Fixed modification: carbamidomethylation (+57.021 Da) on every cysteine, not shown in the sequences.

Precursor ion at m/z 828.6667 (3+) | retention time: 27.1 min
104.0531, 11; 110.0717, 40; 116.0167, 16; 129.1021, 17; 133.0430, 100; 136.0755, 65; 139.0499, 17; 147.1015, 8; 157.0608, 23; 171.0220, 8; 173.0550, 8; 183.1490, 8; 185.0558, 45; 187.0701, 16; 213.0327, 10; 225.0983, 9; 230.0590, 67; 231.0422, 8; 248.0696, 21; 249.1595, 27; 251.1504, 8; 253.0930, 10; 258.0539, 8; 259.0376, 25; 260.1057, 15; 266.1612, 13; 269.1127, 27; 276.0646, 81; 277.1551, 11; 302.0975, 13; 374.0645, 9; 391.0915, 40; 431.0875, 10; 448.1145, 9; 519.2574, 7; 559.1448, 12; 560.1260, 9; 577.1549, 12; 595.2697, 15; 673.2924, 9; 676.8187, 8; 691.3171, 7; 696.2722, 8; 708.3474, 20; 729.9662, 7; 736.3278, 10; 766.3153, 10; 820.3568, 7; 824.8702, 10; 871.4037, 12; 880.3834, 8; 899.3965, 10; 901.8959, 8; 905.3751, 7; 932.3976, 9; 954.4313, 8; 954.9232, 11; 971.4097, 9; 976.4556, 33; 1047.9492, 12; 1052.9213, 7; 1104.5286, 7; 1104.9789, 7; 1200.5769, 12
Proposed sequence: CDDGEMQYEDHKPICSHLYS 99%
Elemental formula: C103H150N28O38S3 | Precursor error: -1.8 ppm | Share of listed intensity explained: 61% | Bonds covered: 10 of 19 | Residues whose order the peaks leave open: C1-D2, M6-Q7, Y8-H11, P13-I14, C15-S16, H17-L18, Y19-S20
Assigned peaks: {"104.0531": "imm. M", "110.0717": "imm. H", "133.0430": "a1", "136.0755": "imm. Y", "173.0550": "internal-DG", "187.0701": "internal-GE", "225.0983": "internal-SH", "248.0696": "a2", "249.1595": "internal-LY-28", "251.1504": "internal-HL", "253.0930": "internal-DH", "258.0539": "b2-18", "260.1057": "internal-MQ", "266.1612": "internal-HK", "269.1127": "y2", "276.0646": "b2", "277.1551": "internal-LY", "302.0975": "internal-DGE", "391.0915": "b3", "448.1145": "b4", "519.2574": "y4", "559.1448": "b5-18", "577.1549": "b5", "595.2697": "internal-PICSH", "708.3474": "internal-PICSHL", "766.3153": "y6", "824.8702": "y13^2", "880.3834": "y14-17^2", "954.4313": "y15^2", "976.4556": "y8", "1104.5286": "y9", "1104.9789": "y18^2"}

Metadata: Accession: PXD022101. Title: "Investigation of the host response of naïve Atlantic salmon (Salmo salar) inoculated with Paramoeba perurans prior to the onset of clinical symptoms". Organism: Salmo salar. Sample details: material: blood serum. Proteins were proteolysed with trypsin. Note that the data were acquired on Q Exactive with HCD fragmentation.